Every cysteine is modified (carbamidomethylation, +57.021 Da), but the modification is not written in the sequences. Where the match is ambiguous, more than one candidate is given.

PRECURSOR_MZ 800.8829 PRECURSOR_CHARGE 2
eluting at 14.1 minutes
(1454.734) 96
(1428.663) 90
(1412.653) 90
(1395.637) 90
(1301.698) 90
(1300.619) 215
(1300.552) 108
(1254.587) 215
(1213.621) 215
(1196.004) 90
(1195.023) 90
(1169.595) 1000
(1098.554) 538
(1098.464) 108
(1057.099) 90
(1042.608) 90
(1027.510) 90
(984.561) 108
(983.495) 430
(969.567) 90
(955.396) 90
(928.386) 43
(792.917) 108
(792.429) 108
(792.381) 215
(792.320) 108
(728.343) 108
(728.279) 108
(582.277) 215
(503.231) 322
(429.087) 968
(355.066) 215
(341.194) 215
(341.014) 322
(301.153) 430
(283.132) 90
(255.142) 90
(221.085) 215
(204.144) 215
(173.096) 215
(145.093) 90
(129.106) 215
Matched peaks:
341.194  y3
728.343  y6
983.495  y9
1098.554  y10
1169.595  y11
1300.619  y12
1428.663  y13
301.153  b3
503.231  b5
792.381  precursor-NH3^2
Rank 1: TAQMADAAIQQMHGK, 99%
Mods: none | Molecular formula: C65H109N21O22S2 | Calculated monoisotopic mass: 1599.7497 Da | Mass error: +0.9 ppm | Cleavages seen: 7 of 14 | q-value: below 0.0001 | Measured neutral mass: 1599.751 Da | Order taken from the database: T1-A2, A7-I9, Q10-M12, H13-K15

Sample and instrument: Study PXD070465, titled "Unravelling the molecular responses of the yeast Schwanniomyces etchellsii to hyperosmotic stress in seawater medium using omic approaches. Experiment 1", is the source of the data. Recorded for this sample: organism: Schwanniomyces etchellsii; strain: CECT 11406; material: yeast cells. Proteins were proteolysed with trypsin. The experiment used TripleTOF 6600+ as its mass spectrometer.